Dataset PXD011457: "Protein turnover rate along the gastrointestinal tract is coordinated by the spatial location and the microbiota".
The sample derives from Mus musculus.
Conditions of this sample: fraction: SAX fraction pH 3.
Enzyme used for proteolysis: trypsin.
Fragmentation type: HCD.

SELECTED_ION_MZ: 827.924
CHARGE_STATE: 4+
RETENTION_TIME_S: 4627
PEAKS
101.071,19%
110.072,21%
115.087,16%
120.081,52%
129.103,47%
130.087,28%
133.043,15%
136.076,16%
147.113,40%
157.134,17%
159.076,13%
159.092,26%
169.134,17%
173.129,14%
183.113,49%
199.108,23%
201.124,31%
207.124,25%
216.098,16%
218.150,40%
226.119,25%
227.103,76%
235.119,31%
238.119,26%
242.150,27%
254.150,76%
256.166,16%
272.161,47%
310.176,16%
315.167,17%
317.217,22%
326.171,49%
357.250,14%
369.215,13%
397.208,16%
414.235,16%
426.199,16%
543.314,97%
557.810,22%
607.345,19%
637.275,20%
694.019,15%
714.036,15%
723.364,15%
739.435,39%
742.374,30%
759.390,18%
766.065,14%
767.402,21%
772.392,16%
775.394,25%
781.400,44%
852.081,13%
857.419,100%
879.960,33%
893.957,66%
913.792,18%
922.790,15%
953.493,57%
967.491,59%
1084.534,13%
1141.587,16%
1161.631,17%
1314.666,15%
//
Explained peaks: 147.113 -> y1 +K, 218.150 -> y2 +A, 317.217 -> y3 +V, 543.314 -> y5 +PE, 272.161 -> y5 2+, 739.435 -> y7 +PV, 1141.587 -> y11, 557.810 -> b10 2+, 607.345 -> b11 2+ +V, 781.400 -> b14 2+ +C(cam)ST, 893.957 -> b16 2+ +PQ, 967.491 -> b17 2+ +F, 1084.534 -> b19 2+ +PH, 723.364 -> b19 3+, 742.374 -> b20 3+ +G, 775.394 -> b21 3+ +V, 857.419 -> b23 3+ +MD, 922.790 -> b25 3+ +PV, 129.103 -> y1-H2O, 130.087 -> y1-NH3, 201.124 -> y2-NH3, 772.392 -> b14-H2O 2+, 199.108 -> int(TP), 207.124 -> int(PH-CO), 216.098 -> int(NT), 226.119 -> int(PQ), 227.103 -> int(PE), 235.119 -> int(PH), 326.171 -> int(VPE), 397.208 -> int(PEVA), 637.275 -> int(PHGVMD), 101.071 -> Q immonium, 110.072 -> H immonium, 120.081 -> F immonium, 133.043 -> C(cam) immonium
Interpretation: RAISRNTAMLVC(cam)STPQFPHGVMDPVPEVAK (probable)
Mods: carbamidomethylation on C12; Formula: C143H234N42O42S3; Monoisotopic mass: 3307.6628 Da; Backbone bonds with an ion: 13 of 29; Protein: Sphingosine-1-phosphate lyase 1 (Sgpl1, Q8R0X7); Location: 274-303; Protein's organism: Mus musculus; Measured neutral mass: 3307.667 Da; Order not shown by the fragments: R1-L10, C12-T14, P15-Q16, P18-H19, M22-D23, P24-V25, P26-E27